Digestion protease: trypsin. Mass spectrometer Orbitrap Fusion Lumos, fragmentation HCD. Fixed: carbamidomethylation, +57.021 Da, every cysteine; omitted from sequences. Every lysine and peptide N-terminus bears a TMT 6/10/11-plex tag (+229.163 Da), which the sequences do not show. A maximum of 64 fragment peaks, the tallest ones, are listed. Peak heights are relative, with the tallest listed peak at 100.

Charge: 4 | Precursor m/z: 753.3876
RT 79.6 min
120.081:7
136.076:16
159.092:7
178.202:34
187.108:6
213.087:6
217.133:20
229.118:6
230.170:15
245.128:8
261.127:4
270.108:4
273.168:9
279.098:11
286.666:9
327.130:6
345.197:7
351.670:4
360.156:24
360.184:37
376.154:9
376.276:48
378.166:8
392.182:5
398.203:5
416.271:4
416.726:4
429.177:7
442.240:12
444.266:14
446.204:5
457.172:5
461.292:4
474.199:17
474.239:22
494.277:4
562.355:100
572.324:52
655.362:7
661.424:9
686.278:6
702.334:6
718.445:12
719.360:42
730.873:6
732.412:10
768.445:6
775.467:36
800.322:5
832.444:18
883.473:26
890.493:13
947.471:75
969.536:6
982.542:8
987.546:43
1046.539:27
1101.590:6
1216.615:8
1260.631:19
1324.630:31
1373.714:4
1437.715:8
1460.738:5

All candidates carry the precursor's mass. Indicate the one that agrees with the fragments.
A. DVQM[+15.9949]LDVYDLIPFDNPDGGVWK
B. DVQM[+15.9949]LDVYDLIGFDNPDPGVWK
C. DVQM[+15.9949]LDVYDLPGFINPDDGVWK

A.

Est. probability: 99%
Fragment ions:
  562.355 y2
  947.471 b6
  572.324 b3
  376.276 y1
  987.546 y7
  719.360 b4
  775.467 y5
  1324.630 b9
  1046.539 b7
  883.473 b6-CH4SO
  360.156 PFD internal
  217.133 PF-CO internal
  1260.631 b9-CH4SO
  832.444 b5
  474.199 PFDN internal
  136.076 immonium Y
  230.170 intact tag
  444.266 b2
  890.493 y6
  718.445 y4
  279.098 YD internal
  376.154 M[+15.9949]LD internal
  661.424 y3
  273.168 y2-NH3²⁺
  378.166 DVY internal
  245.128 PF internal
  982.542 b7-CH4SO
  1437.715 b10
  1216.615 y9
  159.092 immonium W
  120.081 immonium F
  345.197 b1
  655.362 b4-CH4SO
  969.536 y7-H2O
  327.130 DNP internal
  702.334 b4-NH3
  229.118 LD internal
  1101.590 y8
  730.873 y11²⁺
  768.445 b5-CH4SO
  213.087 PD internal
  686.278 PFDNPD internal
  1460.738 y11
  392.182 YDL internal
  1373.714 b10-CH4SO
  494.277 y7²⁺
  261.127 M[+15.9949]L internal
  416.271 a2
  270.108 PDG internal